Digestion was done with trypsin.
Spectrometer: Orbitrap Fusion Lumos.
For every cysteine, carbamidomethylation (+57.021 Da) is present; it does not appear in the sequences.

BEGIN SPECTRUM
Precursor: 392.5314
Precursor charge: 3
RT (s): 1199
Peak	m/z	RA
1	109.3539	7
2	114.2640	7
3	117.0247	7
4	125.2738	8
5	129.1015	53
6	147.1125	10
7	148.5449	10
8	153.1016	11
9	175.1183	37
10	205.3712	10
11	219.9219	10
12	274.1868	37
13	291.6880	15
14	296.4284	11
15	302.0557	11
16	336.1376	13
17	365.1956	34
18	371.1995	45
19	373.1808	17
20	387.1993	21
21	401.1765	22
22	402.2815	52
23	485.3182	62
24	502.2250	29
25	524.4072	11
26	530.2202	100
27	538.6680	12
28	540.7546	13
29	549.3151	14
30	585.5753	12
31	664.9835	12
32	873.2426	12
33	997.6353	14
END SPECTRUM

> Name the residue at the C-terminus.
Arginine, R.

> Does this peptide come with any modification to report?
Yes, this peptide carries oxidation on M6.

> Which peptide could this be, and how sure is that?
{"DREEPM[+15.9949]KVR": "99%"}

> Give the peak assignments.
175.1183 y1; 274.1868 y2; 371.1995 p-CH4SO+++; 373.1808 a3; 401.1765 b3; 402.2815 y3; 485.3182 y4-CH4SO; 502.2250 a4; 530.2202 b4; 549.3151 y4

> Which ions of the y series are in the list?
y1, y2, y3 and y4.

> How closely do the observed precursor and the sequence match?
The m/z should be 392.5328 in theory, so the error is -3.5 ppm.

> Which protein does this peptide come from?
PSP1 domain protein (Fjoh_0891, A5FLK0), residues 134 to 142.